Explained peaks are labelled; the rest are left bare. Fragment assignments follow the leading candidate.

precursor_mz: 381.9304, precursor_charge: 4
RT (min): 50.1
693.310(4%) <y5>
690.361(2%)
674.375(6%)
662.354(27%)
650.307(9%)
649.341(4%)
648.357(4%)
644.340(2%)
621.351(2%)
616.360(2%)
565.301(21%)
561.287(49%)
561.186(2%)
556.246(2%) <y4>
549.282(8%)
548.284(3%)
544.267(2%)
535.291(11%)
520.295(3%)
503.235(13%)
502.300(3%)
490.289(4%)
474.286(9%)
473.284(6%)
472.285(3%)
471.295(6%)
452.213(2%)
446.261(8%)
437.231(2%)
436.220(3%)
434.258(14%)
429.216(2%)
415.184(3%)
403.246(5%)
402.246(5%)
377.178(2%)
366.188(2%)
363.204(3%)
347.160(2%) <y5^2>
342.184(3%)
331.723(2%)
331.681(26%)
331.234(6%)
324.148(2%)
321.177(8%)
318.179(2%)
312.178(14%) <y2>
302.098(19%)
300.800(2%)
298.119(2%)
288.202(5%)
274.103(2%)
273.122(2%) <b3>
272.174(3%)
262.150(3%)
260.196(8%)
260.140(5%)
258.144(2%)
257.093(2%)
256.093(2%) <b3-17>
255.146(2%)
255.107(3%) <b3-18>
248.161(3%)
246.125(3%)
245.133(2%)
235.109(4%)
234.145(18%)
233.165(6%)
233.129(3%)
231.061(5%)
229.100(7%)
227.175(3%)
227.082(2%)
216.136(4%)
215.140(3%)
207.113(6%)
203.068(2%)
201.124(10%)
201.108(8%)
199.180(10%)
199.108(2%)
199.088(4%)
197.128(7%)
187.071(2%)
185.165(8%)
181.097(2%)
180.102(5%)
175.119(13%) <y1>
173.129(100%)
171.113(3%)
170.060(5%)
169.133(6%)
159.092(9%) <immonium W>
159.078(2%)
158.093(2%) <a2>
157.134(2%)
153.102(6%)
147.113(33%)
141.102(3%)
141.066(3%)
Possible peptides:
#1 QGSPYIWHEDHR (90%)
Modifications: none | Monoisotopic mass: 1523.6906 Da | Cleavages seen: 5 of 11 | Taxon: Rattus norvegicus

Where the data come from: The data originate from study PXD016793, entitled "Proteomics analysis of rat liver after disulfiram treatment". The sample material stems from Rattus norvegicus. Sample conditions: strain: Sprague-Dawley; material: liver; treatment: disulfiram; dose: 100 mg/kg body weight; medium: standard diet; time: 12 weeks. Digest: trypsin. Peptides were fragmented with HCD and the spectra were recorded on Q Exactive.